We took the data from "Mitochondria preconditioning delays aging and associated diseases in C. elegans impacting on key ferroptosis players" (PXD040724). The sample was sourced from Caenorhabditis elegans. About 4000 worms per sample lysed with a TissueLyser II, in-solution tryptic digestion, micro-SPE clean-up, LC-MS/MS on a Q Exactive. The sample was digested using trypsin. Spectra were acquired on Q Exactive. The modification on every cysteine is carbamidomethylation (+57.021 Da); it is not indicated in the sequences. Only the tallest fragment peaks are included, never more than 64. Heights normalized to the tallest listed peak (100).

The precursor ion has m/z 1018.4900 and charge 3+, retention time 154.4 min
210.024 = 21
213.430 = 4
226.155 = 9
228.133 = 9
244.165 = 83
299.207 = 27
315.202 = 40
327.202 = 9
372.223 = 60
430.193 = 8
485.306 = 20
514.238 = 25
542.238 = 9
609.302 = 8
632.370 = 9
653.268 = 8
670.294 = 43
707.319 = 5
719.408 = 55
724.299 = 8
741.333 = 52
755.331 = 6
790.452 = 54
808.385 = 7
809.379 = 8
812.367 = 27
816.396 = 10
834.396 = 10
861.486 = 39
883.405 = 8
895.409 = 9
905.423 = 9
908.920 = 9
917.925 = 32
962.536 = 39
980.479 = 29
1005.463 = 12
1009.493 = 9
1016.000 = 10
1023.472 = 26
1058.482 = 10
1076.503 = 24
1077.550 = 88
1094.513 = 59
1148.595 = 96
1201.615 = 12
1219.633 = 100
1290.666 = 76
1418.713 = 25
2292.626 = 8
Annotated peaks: {"y2 +PK": 244.17, "y3 +A": 315.20, "y4 +G": 372.22, "y5 +I": 485.31, "y6 +F": 632.37, "y7 +S": 719.41, "y8 +A": 790.45, "y9 +A": 861.49, "y10 +T": 962.54, "y11 +D": 1077.55, "y12 +A": 1148.60, "y13 +A": 1219.63, "y14 +A": 1290.67, "y15 +Q": 1418.71, "y20^2": 980.48, "y21^2 +A": 1016.00, "b3 +LGG": 228.13, "b4 +V": 327.20, "b9": 808.39, "b10 +S": 895.41, "b11 +Q": 1023.47, "b12 +A": 1094.51, "y2-H2O": 226.16, "y13-H2O": 1201.62, "b11-H2O": 1005.46, "b12-H2O": 1076.50, "a4": 299.21, "PNSGW internal": 542.24, "PNSGWQ internal": 670.29}
Candidate: LGGVSSGSYSQAPNSGWQAAADTAASFIGAPK
Probability correct: 0.99
Modified residues: none | Formula: C133H201N37O46 | Calculated mass: 3052.4526 Da | Mass error: -1.5 ppm | Intensity explained: 79% | Bond coverage: 20 of 31 | Stretches of unproven order: L1-G3, S5-Y9, P13-W17, P31-K32